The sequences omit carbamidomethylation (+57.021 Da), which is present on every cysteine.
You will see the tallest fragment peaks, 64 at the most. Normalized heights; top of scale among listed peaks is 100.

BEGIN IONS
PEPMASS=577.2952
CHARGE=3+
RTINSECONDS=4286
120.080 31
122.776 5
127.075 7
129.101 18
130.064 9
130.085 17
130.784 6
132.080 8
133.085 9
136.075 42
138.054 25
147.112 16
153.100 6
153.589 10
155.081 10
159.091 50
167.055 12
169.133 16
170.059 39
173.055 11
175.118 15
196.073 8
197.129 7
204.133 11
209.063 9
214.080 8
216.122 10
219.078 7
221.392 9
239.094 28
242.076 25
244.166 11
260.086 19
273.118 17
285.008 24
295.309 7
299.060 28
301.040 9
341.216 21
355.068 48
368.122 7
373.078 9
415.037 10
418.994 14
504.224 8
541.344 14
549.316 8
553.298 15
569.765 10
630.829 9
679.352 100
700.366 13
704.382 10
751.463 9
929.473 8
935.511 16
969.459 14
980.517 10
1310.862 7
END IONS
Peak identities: [(175.118, "y1"), (630.829, "y11²⁺"), (679.352, "y12²⁺"), (173.055, "b2"), (260.086, "b3"), (242.076, "b3-H2O")]
Rank 1: DGSLPMLRPMSEIAGR [90%]
Chemical formula: C72H124N22O23S2
Calculated monoisotopic mass: 1728.8651 Da
Precursor error: -0.8 ppm
Intensity explained: 19%
Bond coverage: 5 of 15
Organism: Nitrospira moscoviensis
Precursor neutral mass: 1728.864 Da

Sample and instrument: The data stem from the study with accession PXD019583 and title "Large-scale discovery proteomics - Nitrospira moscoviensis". The analysed material came from Nitrospira moscoviensis. Experimental condition: run type: fraction series; strain: M-1; genome: NZ_CP011801.1; material: cells; medium: NOB mineral salts medium with nitrite; setting: membrane bioreactor, steady state; extract: soluble protein fraction, high pH reversed-phase fractionated; fraction: high pH fraction 8. Protease: trypsin. Which instrument? Q Exactive.